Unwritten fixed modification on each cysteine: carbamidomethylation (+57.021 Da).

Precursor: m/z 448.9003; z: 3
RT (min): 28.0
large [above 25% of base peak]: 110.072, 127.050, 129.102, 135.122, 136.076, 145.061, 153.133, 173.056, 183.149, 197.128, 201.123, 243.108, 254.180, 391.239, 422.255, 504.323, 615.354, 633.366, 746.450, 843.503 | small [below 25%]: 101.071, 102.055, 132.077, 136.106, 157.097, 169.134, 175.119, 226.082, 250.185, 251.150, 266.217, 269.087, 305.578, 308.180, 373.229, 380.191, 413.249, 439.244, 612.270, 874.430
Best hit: GDNQSPIELHTK(+6.02)
Est. probability: 99%
Alternatives: none found
Modifications: a heavy SILAC label on K12
Elemental formula: C50[13C]6H91N17O21
Calculated monoisotopic mass: 1343.6777 Da
Mass error: +1.0 ppm
Share of listed intensity explained: 60%
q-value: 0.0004
Protein: Carbonic anhydrase 3 (Ca3, P16015)
Precursor neutral mass: 1343.679 Da
Order not shown by the fragments: G1-D2, N3-S5
What each peak is: 153.133 [y1], 254.180 [y2], 391.239 [y3], 504.323 [y4], 633.366 [y5], 746.450 [y6], 843.503 [y7], 422.255 [y7++], 173.056 [b2], 135.122 [y1-H2O], 136.106 [y1-NH3], 373.229 [y3-H2O], 615.354 [y5-H2O], 308.180 [y5-H2O++], 413.249 [y7-H2O++], 269.087 [b3-H2O], 145.061 [a2], 243.108 [int. NQ], 251.150 [int. LH], 380.191 [int. ELH], 101.071 [imm. Q], 102.055 [imm. E], 110.072 [imm. H]

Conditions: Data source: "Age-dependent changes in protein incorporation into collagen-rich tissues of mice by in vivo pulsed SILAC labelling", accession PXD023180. The sample was taken from Mus musculus. Bone/cartilage: DTT/IAA, 4 M GuHCl, trypsin; plasma and cryomilled skin: urea/SDS extraction, methanol/chloroform precipitation, trypsin; C18 SPE. Nano-LC (50 cm EASY-Spray, 60 min gradient) on Orbitrap Fusion Lumos or Q Exactive HF. The sample: treatment: pulsed SILAC heavy lysine diet. The proteins were cleaved with trypsin. The fragmentation method was HCD.